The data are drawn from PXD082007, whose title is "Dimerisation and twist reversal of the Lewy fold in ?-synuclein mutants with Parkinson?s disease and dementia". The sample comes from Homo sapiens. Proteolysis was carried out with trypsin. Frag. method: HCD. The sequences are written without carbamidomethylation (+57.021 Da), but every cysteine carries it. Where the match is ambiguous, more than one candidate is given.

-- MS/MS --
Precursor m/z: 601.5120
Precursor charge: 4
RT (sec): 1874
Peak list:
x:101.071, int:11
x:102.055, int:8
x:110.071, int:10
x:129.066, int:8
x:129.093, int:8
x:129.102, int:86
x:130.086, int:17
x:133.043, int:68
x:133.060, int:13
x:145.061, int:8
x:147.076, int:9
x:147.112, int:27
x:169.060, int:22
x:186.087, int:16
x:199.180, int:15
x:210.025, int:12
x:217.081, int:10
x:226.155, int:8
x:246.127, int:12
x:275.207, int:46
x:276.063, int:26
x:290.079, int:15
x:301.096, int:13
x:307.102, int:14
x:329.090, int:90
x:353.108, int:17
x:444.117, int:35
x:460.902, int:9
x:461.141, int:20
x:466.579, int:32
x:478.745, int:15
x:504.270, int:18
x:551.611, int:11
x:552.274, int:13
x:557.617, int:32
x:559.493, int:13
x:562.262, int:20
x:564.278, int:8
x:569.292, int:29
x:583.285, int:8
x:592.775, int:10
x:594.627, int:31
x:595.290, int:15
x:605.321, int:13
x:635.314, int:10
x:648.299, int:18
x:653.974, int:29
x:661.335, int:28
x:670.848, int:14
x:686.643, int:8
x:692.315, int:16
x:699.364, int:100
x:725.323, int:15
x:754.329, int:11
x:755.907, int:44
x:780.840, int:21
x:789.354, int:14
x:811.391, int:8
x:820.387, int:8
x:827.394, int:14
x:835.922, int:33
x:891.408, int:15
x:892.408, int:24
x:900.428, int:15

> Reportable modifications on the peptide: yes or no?
The answer is yes: cyclisation to pyroglutamate on the N-terminus.

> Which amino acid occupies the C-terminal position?
K, that is, lysine.

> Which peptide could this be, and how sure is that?
(-17.03)-QGCDCECLGGGRISHQSQDKK [99%]

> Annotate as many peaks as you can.
147.112 → y1
275.207 → y2
605.321 → y5
670.848 → y12^2
699.364 → y13^2
466.579 → y13^3
755.907 → y14^2
504.270 → y14^3
835.922 → y15^2
557.617 → y15^3
653.974 → y17^3
692.315 → y18^3
559.493 → y19^4
169.060 → b2
329.090 → b3
444.117 → b4
129.102 → y1-18
130.086 → y1-17
301.096 → a3
276.063 → internal CD
290.079 → internal CE
101.071 → imm(Q)
102.055 → imm(E)
110.071 → imm(H)
133.043 → imm(C(cam))